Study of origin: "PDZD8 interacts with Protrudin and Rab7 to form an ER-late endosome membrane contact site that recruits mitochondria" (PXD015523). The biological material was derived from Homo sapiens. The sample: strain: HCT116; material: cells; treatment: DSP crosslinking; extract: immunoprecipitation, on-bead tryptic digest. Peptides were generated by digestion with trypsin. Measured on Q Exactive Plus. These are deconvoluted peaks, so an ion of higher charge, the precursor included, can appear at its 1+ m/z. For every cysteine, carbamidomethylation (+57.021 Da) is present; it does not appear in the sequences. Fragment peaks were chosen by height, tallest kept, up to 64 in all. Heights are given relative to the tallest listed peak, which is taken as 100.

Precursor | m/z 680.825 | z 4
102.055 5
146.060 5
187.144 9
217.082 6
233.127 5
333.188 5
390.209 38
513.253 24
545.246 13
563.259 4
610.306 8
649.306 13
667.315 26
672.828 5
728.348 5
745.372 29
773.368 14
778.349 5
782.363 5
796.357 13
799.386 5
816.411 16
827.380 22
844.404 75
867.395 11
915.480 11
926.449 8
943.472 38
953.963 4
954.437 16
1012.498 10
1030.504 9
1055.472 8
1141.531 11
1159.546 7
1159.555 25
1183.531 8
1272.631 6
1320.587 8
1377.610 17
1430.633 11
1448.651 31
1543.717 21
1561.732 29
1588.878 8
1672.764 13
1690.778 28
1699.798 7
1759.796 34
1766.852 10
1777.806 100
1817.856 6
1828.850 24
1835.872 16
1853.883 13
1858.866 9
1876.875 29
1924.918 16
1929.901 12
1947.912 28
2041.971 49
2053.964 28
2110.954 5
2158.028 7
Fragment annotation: y3 +TGR (333.188), y4 +G (390.209), y6 +SW[Trp->Kynurenin] (667.315), y7 +E (796.357), y8 +A (867.395), y10 +TS (1055.472), y11 +Q (1183.531), y12 +H (1320.587), y13 +G (1377.610), y14 +A (1448.651), y15 +L (1561.732), y16 +E (1690.778), y17 +S (1777.806), y18 +V (1876.875), y19 +A (1947.912), b4 (513.253), b5 +P (610.306), b6 +Y (773.368), b7 +A (844.404), b8 +V (943.472), b9 +S (1030.504), b10 +E (1159.546), b11 +L (1272.631), b16 (1766.852), b17 +S (1853.883), b18 +A (1924.918), b19 +E (2053.964), y5-NH3 (563.259), y6-H2O (649.306), y7-H2O (778.349), y14-H2O (1430.633), y15-H2O (1543.717), y16-H2O (1672.764), y17-H2O (1759.796), y18-H2O (1858.866), y19-H2O (1929.901), b7-NH3 (827.380), b8-NH3 (926.449), b9-H2O (1012.498), b10-H2O (1141.531), b17-H2O (1835.872), b18-H2O++ (953.963), a6 (745.372), a7 (816.411), a8 (915.480), int(SE) (217.082), immonium E (102.055)
Best candidate: NNRQPYAVSELAGHQTSAESW[Trp->Kynurenin]GTGR
Chance of being right: 90%
Other candidates: nothing close
Formula: C113H174N38O41; Share of listed intensity explained: 82%; Backbone bonds with an ion: 18 of 24; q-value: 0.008; Species: Homo sapiens; Neutral mass: 2719.271 Da; Residues whose order the peaks leave open: N1-Q4, S20-W21, T23-R25